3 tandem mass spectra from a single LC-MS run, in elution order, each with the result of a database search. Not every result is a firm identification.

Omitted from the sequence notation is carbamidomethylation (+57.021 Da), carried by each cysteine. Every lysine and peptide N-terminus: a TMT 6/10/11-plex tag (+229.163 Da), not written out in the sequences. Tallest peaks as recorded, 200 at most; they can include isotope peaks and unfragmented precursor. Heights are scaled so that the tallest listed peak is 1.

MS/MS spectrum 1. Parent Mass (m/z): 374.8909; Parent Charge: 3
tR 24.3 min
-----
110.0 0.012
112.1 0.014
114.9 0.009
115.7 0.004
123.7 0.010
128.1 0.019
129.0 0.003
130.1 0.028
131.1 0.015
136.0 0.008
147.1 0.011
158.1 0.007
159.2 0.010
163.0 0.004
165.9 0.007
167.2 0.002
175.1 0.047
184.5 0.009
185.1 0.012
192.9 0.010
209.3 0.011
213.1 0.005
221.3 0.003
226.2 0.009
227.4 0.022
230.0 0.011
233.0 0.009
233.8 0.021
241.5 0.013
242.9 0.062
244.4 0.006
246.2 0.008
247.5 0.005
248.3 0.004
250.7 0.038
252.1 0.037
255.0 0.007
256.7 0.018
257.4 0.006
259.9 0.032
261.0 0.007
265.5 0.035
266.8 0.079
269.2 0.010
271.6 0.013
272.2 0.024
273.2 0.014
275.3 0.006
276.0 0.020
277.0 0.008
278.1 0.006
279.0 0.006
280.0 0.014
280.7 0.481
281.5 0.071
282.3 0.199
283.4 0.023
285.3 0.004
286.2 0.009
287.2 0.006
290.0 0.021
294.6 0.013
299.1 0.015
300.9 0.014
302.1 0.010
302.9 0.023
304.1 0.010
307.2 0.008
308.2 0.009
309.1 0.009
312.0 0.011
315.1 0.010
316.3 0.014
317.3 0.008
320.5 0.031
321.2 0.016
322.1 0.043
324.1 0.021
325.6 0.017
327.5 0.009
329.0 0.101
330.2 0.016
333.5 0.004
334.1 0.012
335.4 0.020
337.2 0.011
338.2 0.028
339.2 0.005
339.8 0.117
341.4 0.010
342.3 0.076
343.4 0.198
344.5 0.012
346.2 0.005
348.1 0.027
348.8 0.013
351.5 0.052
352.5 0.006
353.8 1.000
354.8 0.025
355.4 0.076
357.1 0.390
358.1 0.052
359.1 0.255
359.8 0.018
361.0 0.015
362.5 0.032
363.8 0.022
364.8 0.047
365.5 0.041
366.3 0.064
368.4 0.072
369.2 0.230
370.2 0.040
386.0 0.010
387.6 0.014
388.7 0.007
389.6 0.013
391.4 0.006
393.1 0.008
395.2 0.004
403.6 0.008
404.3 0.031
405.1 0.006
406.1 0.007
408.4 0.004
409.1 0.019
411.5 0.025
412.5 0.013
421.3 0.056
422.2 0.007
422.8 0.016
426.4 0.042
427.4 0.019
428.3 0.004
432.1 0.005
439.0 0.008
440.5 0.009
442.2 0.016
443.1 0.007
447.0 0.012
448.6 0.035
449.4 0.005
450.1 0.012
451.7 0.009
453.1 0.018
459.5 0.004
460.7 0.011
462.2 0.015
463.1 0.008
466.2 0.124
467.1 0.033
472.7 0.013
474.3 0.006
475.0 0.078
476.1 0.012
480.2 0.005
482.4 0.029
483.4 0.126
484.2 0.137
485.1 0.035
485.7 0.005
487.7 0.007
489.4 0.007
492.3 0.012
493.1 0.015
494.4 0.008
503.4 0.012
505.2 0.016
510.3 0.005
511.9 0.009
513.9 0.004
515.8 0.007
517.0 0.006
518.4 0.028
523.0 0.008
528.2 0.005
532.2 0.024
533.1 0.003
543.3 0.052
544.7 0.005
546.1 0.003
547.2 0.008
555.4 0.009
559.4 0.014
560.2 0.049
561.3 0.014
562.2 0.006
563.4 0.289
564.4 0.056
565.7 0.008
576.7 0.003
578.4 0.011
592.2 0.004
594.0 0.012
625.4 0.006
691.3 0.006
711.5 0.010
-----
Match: SRSPPPPR
Posterior probability: 80%
Precursor neutral mass: 1121.651 Da
Marked peaks: {"175.1": "y(1)", "272.2": "y(2)", "280.7": "b(3)++", "282.3": "y(5)++", "329.0": "b(4)++", "369.2": "y(3)", "370.2": "y(3) iso1", "466.2": "y(4)", "467.1": "y(4) iso1", "560.2": "b(3)", "561.3": "b(3) iso1", "563.4": "y(5)", "564.4": "y(5) iso1"}

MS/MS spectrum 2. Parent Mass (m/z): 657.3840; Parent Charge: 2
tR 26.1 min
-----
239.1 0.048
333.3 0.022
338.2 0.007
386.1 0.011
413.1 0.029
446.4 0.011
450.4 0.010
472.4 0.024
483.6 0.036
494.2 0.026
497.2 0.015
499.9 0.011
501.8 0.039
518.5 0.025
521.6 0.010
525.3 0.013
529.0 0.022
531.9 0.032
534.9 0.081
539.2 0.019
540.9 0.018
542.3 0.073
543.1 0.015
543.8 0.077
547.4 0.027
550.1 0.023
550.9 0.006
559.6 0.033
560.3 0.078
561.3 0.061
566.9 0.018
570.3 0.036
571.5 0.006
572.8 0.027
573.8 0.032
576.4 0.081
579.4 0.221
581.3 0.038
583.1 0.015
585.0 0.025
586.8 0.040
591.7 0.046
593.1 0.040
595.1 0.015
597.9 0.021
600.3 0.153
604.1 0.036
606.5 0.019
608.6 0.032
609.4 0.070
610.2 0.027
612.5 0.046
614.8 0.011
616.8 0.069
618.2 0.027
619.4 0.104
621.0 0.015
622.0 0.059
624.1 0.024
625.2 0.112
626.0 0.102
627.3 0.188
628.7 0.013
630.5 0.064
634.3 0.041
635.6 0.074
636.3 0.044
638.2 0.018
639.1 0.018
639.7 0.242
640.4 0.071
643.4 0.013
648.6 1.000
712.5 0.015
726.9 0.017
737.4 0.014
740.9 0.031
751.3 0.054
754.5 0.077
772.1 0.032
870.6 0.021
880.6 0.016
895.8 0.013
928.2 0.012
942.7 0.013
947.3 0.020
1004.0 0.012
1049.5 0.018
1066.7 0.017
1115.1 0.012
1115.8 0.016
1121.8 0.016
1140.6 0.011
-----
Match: RRPDNSLAR
Posterior probability: 70%
Precursor neutral mass: 1312.753 Da
Marked peaks: {"534.9": "b(7)++", "560.3": "y(5)", "639.7": "b(3)", "648.6": "precursor-H2O++"}

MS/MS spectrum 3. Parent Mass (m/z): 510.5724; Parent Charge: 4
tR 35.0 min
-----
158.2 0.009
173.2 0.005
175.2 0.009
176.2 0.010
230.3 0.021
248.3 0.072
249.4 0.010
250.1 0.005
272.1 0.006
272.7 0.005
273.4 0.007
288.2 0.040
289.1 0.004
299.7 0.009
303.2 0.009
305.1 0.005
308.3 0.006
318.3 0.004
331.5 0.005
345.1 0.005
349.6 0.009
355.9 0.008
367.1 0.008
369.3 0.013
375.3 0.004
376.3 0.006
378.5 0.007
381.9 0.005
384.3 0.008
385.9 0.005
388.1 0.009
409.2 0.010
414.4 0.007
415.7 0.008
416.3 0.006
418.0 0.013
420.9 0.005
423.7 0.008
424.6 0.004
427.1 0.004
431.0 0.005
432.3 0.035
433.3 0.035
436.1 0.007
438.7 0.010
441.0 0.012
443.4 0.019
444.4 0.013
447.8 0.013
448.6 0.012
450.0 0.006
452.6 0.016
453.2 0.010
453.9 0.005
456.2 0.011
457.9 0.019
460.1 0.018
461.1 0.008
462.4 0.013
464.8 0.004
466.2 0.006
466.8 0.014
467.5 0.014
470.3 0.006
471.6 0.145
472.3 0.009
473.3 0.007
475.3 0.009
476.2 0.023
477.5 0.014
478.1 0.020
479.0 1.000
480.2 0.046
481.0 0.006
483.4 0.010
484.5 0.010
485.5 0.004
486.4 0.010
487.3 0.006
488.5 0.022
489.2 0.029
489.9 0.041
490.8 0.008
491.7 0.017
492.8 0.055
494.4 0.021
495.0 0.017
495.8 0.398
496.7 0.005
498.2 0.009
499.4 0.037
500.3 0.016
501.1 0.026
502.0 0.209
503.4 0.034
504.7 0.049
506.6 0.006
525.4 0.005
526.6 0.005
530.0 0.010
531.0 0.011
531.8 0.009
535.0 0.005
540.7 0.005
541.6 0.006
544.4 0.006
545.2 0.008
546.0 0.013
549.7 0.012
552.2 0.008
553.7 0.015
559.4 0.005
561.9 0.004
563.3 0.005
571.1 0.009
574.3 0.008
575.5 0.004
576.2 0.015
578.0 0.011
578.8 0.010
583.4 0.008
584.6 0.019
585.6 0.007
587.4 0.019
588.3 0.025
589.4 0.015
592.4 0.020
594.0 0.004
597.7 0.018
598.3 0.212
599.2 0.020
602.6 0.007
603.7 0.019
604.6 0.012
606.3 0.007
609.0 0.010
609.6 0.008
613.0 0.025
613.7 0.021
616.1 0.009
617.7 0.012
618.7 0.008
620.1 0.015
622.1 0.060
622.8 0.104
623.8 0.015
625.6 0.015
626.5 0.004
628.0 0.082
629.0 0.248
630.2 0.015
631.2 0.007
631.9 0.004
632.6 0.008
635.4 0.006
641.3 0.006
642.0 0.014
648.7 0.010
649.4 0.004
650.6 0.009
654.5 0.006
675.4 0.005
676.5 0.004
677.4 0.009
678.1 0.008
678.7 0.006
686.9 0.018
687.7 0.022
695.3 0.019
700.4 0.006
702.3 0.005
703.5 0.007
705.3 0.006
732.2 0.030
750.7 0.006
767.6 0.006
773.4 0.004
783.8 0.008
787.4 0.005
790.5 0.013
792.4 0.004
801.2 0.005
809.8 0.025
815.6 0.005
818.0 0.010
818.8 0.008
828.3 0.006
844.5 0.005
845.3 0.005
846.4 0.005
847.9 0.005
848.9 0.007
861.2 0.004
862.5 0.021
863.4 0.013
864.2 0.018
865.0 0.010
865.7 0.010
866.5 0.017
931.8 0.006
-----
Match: not identified
Precursor neutral mass: 2038.260 Da

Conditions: In terms of species, the sample is from Paratrimastix pyriformis. Digestion: trypsin. Peptides were fragmented with CID and the spectra were recorded on Orbitrap Fusion. Low-resolution MS/MS; allow 0.5 m/z on fragment masses.